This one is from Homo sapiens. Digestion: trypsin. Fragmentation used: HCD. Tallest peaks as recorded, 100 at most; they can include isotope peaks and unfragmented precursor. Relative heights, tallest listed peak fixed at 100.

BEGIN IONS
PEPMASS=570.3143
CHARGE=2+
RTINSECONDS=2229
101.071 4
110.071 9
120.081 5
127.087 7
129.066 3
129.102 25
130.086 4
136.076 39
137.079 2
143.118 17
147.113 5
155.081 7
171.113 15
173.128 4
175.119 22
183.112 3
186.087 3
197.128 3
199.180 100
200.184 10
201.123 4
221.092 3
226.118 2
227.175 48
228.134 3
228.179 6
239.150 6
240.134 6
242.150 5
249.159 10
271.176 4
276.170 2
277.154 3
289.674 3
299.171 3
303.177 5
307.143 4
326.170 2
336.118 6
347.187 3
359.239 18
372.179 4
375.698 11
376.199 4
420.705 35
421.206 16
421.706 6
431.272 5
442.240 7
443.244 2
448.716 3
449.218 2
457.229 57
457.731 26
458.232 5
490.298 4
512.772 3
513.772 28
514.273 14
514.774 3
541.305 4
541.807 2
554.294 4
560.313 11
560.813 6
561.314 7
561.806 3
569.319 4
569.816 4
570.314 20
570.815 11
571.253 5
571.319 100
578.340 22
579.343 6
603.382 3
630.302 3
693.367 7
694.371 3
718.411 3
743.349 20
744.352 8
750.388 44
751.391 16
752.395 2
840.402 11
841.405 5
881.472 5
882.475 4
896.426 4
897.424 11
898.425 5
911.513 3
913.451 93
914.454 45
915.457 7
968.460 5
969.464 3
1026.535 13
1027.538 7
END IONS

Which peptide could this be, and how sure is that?
ILYGDFKQR 0.99

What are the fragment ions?
199.180 is a2 | 913.451 is y7 | 457.229 is y7++ | 227.175 is b2 | 914.454 is y7 13C | 750.388 is y6 | 136.076 is imm Y | 513.772 is y8++ | 457.731 is y7++ 13C | 175.119 is y1 | 578.340 is y4 | 570.314 is precursor++ | 751.391 is y6 13C | 514.273 is y8++ 13C | 1026.535 is y8 | 375.698 is y6++ | 570.815 is precursor++ 13C | 200.184 is a2 13C | 249.159 is int(LY-CO) | 1027.538 is y8 13C | 915.457 is y7 13C2 | 693.367 is y5 | 579.343 is y4 13C | 228.179 is b2 13C | 336.118 is int(YGD) | 120.081 is imm F | 303.177 is y2 | 431.272 is y3 | 458.232 is y7++ 13C2 | 376.199 is y6++ 13C | 896.426 is y7-NH3 | 101.071 is imm Q | 514.774 is y8++ 13C2 | 347.187 is y5++ | 561.806 is precursor-NH3++ | 289.674 is y4++ | 277.154 is int(LY) | 221.092 is int(YG) | 448.716 is y7-NH3++ | 694.371 is y5 13C | 137.079 is imm Y 13C | 276.170 is int(FK) | 752.395 is y6 13C2 | 449.218 is y7-NH3++ 13C
Probably mixed in: QKYDITTLR/2 at m/z 569.32, with 490.298 is y4 | 603.382 is y5 | 718.411 is y6 | 881.472 is y7